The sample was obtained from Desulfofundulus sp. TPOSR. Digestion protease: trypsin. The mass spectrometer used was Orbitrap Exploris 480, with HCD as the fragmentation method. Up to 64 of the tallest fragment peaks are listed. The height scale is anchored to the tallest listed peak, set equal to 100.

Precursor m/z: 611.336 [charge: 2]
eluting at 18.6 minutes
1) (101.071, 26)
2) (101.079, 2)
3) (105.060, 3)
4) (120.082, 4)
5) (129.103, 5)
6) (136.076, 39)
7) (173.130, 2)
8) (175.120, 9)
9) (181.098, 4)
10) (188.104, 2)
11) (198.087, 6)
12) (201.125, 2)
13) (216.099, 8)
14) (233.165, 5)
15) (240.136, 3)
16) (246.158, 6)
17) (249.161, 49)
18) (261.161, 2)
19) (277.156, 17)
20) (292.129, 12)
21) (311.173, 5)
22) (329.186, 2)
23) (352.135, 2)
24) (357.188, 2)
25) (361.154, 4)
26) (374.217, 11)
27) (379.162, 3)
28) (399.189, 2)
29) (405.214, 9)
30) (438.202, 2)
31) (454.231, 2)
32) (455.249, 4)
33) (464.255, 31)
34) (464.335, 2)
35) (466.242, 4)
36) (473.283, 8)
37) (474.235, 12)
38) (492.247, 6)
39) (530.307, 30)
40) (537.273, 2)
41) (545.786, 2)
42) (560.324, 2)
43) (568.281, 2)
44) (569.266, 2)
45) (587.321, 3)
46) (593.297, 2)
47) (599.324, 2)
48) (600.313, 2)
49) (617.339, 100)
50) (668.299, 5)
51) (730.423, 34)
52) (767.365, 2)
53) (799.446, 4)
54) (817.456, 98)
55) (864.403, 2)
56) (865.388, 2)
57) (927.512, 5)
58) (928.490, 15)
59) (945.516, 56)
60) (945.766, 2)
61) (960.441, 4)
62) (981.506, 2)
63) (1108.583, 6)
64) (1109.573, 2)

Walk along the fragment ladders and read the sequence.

For the precursor at m/z 611.336 in charge state 2+, the neutral mass is 1220.657 Da.

y ions read from the C-terminal end; the starting point is water plus a proton (19.018):
y1 175.120: +156.102 = R
y2 246.158: +71.038 = A
y3 374.217: +128.059 = Q
y4 473.283: +99.066 = V
y5 530.307: +57.024 = G
y6 617.339: +87.032 = S
y7 730.423: +113.084 = L/I
y8 817.456: +87.033 = S
y9 945.516: +128.060 = Q
y10 1108.583: +163.067 = Y
Remaining mass between the last y ion and MH+: 113.08 = L/I

The b-ion series, read from the N-terminus, with a start of 1.007 (one proton):
b2 277.156: +276.149 = a gap that could be L/I + Y
b3 405.214: +128.058 = Q
b4 492.247: +87.033 = S

The matched peptide is LYQSISGVQAR, calculated mass 1220.651 Da. The masses do not tell L from I, so that choice is not read from the ladders.

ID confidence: 99%
Explained peaks:
175.120: y1
246.158: y2
374.217: y3
473.283: y4
530.307: y5
617.339: y6
730.423: y7
817.456: y8
945.516: y9
1108.583: y10
277.156: b2
405.214: b3
492.247: b4
357.188: y3-NH3
599.324: y6-H2O
600.313: y6-NH3
799.446: y8-H2O
927.512: y9-H2O
928.490: y9-NH3
464.255: y9-H2O++
545.786: y10-H2O++
474.235: b4-H2O
587.321: b5-H2O
249.161: a2
173.130: internal SI-CO
188.104: internal QS-CO
198.087: internal QS-H2O
201.125: internal SI
216.099: internal QS
292.129: internal YQ
311.173: internal QSI-H2O
329.186: internal QSI
361.154: internal YQS-H2O
379.162: internal YQS
101.071: immonium Q
136.076: immonium Y